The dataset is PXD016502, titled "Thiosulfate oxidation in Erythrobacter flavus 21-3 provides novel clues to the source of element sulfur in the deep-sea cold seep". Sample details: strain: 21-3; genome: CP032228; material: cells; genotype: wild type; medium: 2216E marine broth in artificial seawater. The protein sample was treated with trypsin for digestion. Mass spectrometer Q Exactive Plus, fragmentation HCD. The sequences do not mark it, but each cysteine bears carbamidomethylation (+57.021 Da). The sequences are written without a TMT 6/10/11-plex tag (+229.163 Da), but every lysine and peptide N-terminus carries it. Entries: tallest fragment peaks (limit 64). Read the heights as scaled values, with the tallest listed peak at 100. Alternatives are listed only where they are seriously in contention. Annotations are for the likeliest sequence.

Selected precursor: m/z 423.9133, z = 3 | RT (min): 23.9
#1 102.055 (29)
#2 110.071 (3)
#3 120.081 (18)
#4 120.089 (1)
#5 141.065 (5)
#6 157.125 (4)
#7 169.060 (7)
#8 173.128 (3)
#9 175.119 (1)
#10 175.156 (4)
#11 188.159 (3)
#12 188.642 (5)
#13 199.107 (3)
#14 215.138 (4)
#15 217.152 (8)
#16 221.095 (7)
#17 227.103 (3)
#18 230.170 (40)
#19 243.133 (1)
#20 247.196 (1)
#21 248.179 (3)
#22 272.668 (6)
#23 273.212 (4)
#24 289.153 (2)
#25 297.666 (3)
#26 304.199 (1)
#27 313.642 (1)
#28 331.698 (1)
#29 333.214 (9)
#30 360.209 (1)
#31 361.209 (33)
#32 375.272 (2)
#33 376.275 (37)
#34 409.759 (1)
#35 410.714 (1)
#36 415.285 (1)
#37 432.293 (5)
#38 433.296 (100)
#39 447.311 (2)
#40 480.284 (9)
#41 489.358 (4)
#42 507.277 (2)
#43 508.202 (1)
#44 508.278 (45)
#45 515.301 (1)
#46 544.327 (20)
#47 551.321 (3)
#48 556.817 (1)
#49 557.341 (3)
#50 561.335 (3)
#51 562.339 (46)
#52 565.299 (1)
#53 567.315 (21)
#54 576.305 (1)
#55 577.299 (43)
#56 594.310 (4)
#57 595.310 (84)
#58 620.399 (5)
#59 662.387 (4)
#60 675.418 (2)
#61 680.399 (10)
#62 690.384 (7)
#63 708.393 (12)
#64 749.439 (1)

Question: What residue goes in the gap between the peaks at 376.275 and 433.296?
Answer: A gap of 57.021 fits glycine (G), residue mass 57.021.

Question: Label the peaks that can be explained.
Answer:
376.275: y1 +K
188.642: y1^2
433.296: y2 +G
217.152: y2^2
562.339: y3 +E
675.418: y4 +L
361.209: b1 +M
508.278: b2 +F
595.310: b3 +S
708.393: b4 +L
415.285: y2-H2O
544.327: y3-H2O
272.668: y3-H2O^2
577.299: b3-H2O
690.384: b4-H2O
333.214: a1
480.284: a2
567.315: a3
680.399: a4
215.138: internal LE-CO
243.133: internal LE
102.055: immonium E
120.081: immonium F
230.170: whole tag

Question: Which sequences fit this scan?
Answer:
#1 MFSLEGK: firm, 99%

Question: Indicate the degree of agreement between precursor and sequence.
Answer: -1.9 ppm, based on a calculated m/z of 423.9141.

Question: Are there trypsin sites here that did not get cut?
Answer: None.

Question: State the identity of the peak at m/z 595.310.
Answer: Ion: b3. m/z: 595.310. Corresponds to the first 3 residues (MFS), charge 1+.